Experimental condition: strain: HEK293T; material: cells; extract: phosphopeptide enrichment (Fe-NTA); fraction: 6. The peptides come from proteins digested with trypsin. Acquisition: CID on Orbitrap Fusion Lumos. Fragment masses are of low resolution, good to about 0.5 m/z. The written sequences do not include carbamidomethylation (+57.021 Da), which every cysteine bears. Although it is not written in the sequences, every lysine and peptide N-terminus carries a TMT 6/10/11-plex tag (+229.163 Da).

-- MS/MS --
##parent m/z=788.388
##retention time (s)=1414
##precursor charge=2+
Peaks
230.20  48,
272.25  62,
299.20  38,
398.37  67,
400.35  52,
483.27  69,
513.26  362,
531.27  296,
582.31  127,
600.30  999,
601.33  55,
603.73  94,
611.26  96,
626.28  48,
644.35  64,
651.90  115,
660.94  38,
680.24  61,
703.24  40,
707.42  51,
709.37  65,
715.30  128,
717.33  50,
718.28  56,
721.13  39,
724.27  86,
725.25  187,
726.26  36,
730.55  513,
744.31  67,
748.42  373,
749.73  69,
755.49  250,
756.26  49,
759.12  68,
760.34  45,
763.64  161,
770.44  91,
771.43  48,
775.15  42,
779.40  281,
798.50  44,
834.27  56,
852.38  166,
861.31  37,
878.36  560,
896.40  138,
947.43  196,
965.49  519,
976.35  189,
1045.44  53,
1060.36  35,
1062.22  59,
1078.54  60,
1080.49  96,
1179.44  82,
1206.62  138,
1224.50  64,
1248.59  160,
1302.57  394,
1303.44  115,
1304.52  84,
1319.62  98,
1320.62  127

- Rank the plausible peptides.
  S[+79.9663]VDIHDSIQPR
Estimated confidence: 99%

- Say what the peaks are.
  272.25 [y2], 398.37 [b2-H3PO4], 513.26 [y4 or b3-H3PO4], 582.31 [y5-H2O], 600.30 [y5], 601.33 [y5 isotope], 603.73 [b9-H3PO4^2], 611.26 [b3], 626.28 [b4-H3PO4], 715.30 [y6], 724.27 [b4], 779.40 [p-H2O^2], 852.38 [y7], 861.31 [b5], 878.36 [b6-H3PO4], 947.43 [y8-H2O], 965.49 [y8], 976.35 [b6], 1045.44 [b7-H2O], 1078.54 [b8-H3PO4], 1080.49 [y9], 1179.44 [y10], 1206.62 [b9-H3PO4]

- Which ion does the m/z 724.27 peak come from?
  The peak at m/z 724.27 is the ion b4, which here means the first 4 residues (SVDI), charge 1+.

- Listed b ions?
  b3, b4, b5 and b6.

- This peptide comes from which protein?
  Brefeldin A-inhibited guanine nucleotide-exchange protein 1 (ARFGEF1, Q9Y6D6), residues 1569 to 1579.

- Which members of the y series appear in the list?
  y2, y5, y6, y7, y8, y9 and y10.